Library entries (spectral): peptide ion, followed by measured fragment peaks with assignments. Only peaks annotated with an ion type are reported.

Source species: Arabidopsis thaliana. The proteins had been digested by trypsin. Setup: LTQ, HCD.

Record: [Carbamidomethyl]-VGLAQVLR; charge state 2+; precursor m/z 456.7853
- 129.1021|100 "a1"
- 158.0920|6 "y1-NH3"
- 175.1187|34 "y1"
- 186.1234|33 "a2"
- 214.1183|21 "b2"
- 288.2032|9 "y2"
- 299.2072|5 "a3"
- 515.3293|12 "y4"
- 586.3640|35 "y5"
- 699.4501|19 "y6"
- 756.4717|47 "y7"
Conf.: 0.85

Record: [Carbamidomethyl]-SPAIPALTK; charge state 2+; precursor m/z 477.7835
- 129.1018|41 "y1-H2O"
- 130.0859|19 "y1-NH3"
- 147.1123|25 "y1"
- 214.1172|7 "a2"
- 230.1492|6 "y2-H2O"
- 242.1131|24 "b2"
- 248.1587|18 "y2"
- 282.1803|22 "internal PAI"
- 313.1485|6 "b3"
- 353.2172|9 "internal AIPA"
- 361.2436|7 "y3"
- 383.2280|11 "internal PALT"
- 405.7560|23 "y8²⁺"
- 426.2332|5 "b4"
- 450.2708|5 "internal PAIPA"
- 511.3190|8 "y5-H2O"
- 529.3322|100 "y5"
- 642.4146|20 "y6"
- 713.4531|35 "y7"
- 810.5042|15 "y8"
Conf.: 0.85